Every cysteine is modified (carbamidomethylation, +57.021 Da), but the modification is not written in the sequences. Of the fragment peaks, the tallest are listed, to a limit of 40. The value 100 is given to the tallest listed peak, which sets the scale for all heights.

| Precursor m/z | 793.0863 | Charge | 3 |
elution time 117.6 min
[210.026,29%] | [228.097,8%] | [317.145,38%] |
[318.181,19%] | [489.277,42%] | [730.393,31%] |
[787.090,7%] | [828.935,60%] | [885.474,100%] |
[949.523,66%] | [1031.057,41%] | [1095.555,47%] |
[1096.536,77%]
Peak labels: y16^2 = 885.474; y17^2 = 949.523; y15^2 = 828.935; y4 = 489.277; y18^2 = 1031.057; b4 = 317.145; y20^3 = 730.393; b3-H2O = 228.097
Peptide call: STGAYKLTLRPGNDTVVDVQSR (60%)

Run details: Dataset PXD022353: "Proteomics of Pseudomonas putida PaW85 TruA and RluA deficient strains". Species: Pseudomonas putida KT2440. Experimental condition: strain: PaW85 (KT2440 isogenic); material: whole cells; genotype: truA deletion; medium: M9 glucose + casamino acids; time: mid-log phase. Cleaved with trypsin. Run on LTQ Orbitrap XL.